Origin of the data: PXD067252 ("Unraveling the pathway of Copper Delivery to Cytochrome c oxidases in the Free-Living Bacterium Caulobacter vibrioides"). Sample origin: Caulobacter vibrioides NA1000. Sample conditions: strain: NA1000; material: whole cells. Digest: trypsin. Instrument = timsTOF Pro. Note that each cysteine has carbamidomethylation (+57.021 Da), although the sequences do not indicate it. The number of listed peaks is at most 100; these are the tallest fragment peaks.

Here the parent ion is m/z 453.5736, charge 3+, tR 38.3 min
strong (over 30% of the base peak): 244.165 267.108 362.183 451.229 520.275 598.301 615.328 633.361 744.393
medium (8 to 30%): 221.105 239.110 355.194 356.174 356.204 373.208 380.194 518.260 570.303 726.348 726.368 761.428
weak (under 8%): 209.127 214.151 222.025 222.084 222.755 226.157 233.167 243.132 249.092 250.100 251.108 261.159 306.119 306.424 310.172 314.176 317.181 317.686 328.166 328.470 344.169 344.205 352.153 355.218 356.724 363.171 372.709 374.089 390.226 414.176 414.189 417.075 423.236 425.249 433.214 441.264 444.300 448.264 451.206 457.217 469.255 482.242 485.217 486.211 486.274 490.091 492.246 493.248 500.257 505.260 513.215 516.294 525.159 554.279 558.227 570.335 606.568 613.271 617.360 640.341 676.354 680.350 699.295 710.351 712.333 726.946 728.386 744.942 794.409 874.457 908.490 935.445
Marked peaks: [(244.165, "y2 +PK"), (373.208, "y3 +E"), (520.275, "y4 +F"), (633.361, "y5 +L"), (317.181, "y5++"), (761.428, "y6 +Q"), (908.490, "y7 +F"), (267.108, "b2 +HE"), (380.194, "b3 +I"), (451.229, "b4 +A"), (598.301, "b5 +F"), (726.348, "b6 +Q"), (226.157, "y2-H2O"), (355.194, "y3-H2O"), (744.393, "y6-NH3"), (362.183, "b3-H2O"), (433.214, "b4-H2O"), (239.110, "a2"), (423.236, "a4"), (570.303, "a5"), (233.167, "internal LF-CO"), (243.132, "internal EI"), (261.159, "internal LF"), (518.260, "internal QLFE")]
Putative peptide: HEIAFQLFEPK
ID confidence: confident
Modifications: none
Formula: C65H95N15O17
Error: -3.0 ppm
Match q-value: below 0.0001
Observed mass: 1357.699 Da
Order not fixed by the main ion series: H1-E2, P10-K11